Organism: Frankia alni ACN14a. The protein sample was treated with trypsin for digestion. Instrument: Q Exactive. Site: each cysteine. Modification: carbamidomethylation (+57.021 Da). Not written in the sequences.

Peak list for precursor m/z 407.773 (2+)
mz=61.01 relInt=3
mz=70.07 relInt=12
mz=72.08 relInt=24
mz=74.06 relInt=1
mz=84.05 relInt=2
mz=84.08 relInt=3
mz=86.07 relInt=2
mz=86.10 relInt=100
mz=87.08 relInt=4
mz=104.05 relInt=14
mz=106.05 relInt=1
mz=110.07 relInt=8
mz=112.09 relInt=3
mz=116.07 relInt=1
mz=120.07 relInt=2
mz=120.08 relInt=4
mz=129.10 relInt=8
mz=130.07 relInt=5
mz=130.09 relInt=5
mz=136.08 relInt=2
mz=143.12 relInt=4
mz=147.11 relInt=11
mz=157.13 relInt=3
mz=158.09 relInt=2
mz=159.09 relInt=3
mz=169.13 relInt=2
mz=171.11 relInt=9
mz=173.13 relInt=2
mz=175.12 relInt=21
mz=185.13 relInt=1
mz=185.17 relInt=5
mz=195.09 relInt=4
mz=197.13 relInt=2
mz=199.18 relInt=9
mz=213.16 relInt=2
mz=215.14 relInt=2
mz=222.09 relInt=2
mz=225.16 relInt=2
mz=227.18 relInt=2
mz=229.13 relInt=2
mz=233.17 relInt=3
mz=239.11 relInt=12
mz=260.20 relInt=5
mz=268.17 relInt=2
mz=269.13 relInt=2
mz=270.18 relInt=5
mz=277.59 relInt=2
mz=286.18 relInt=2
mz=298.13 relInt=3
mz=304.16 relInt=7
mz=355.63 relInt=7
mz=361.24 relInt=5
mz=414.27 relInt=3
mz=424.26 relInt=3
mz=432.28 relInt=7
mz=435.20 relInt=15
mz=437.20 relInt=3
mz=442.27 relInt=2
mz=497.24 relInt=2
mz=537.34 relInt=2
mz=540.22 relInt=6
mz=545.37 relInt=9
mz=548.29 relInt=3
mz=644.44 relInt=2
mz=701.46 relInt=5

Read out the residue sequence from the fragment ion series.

Precursor m/z = 407.773, charge = 2+, neutral mass = 813.531 Da.

For the y series, read from the C-terminus and start from water plus a proton (19.018):
y1 147.11: +128.09 = K
y2 260.20: +113.09 = L/I
y3 361.24: +101.04 = T
y4 432.28: +71.04 = A
y5 545.37: +113.09 = L/I
y6 644.44: +99.07 = V
y7 701.46: +57.02 = G
Mass difference, last y ion to MH+: 113.08 = L/I

b ladder (N-terminus first), start = proton (1.007):
b2 171.11: +170.10 = perhaps A + V, or G + L/I (order unknown)
b3 270.18: +99.07 = V

The assignment is LGVLATIK, and calculation gives its mass as 813.532 Da. Telling L from I takes more than these masses.

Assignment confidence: almost certain
Ions assigned: 72.08 = V immonium | 74.06 = T immonium | 84.08 = K-NH3 immonium | 86.10 = L/I immonium | 129.10 = y1-H2O | 130.09 = y1-NH3 | 143.12 = a2 | 147.11 = y1 | 157.13 = internal LA-CO | 171.11 = b2 | 185.13 = internal LA | 185.17 = internal VL-CO | 197.13 = internal TI-H2O | 213.16 = internal VL | 215.14 = internal TI | 260.20 = y2 | 268.17 = internal LAT-H2O | 270.18 = b3 | 286.18 = internal LAT | 361.24 = y3 | 414.27 = y4-H2O | 432.28 = y4 | 537.34 = b6-H2O | 545.37 = y5 | 644.44 = y6 | 701.46 = y7